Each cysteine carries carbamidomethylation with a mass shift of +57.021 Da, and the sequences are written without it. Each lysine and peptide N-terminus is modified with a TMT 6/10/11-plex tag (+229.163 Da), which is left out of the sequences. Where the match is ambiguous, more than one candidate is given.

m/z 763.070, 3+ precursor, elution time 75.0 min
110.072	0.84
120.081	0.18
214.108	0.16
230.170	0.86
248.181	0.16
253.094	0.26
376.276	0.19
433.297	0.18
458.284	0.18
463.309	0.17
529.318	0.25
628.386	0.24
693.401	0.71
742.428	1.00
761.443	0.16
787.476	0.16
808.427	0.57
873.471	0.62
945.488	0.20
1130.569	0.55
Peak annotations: 376.276 -> y1; 463.309 -> y2; 693.401 -> y4; 808.427 -> y5; 945.488 -> y6; 458.284 -> b2; 529.318 -> b3; 628.386 -> b4; 742.428 -> b5; 873.471 -> b6; 1130.569 -> b9; 253.094 -> int. HD; 110.072 -> H immonium; 230.170 -> cleaved tag
Best match: VEAVNMAEGIVHDTESK - 99%
Chemical formula: C92[13C]8H165N23[15N]2O33S
Monoisotopic mass: 2286.1931 Da
Matched intensity: 87%
Bonds covered: 11 of 16
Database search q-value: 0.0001
Protein: Stress-70 protein, mitochondrial (hspa9, Q5XJ12)
Location: 582-598

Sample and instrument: Organism(s): Danio rerio. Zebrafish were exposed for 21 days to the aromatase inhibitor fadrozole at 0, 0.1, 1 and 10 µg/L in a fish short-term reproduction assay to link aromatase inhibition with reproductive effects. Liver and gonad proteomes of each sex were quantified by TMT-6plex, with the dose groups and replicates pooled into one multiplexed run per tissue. Sample details: material: liver; time: 21 days exposure. The digestion used trypsin. MS instrument: Q Exactive.